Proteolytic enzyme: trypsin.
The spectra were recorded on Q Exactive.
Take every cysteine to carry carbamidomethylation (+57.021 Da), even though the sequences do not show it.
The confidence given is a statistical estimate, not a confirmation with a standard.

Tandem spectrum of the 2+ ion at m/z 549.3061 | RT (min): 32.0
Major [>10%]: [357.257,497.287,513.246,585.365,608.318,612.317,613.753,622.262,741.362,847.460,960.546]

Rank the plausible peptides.
HLFDVEPIK
Chance of being right: 99%

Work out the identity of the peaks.
513.246 → b4
585.365 → y5
612.317 → b5
741.362 → b6
847.460 → y7
960.546 → y8

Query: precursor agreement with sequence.
From the calculated m/z, 549.3031, an error of +5.4 ppm follows.

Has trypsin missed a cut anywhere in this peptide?
Missed cleavages: none.

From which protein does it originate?
UDP-glycosyltransferase 75C1 (UGT75C1, Q0WW21), residues 161 to 169; number of other genes with the same peptide: 4.